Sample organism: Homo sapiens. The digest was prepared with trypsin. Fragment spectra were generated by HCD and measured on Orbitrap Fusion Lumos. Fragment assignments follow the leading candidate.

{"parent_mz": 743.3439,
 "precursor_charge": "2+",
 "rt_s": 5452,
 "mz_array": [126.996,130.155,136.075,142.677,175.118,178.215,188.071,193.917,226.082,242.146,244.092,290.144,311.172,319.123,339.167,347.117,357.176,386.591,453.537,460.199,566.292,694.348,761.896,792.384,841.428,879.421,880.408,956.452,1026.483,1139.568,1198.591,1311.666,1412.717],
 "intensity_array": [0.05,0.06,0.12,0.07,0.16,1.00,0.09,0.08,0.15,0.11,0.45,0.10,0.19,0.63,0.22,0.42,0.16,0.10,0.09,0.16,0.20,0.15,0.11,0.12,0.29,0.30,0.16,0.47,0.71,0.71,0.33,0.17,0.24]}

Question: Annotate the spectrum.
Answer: [(175.12, "y1"), (319.12, "a2"), (347.12, "b2"), (460.20, "b3"), (792.38, "y6"), (879.42, "y7"), (1026.48, "y8"), (1139.57, "y9")]

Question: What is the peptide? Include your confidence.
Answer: C(cam)WIFSC(cam)LNVMR, probability 0.99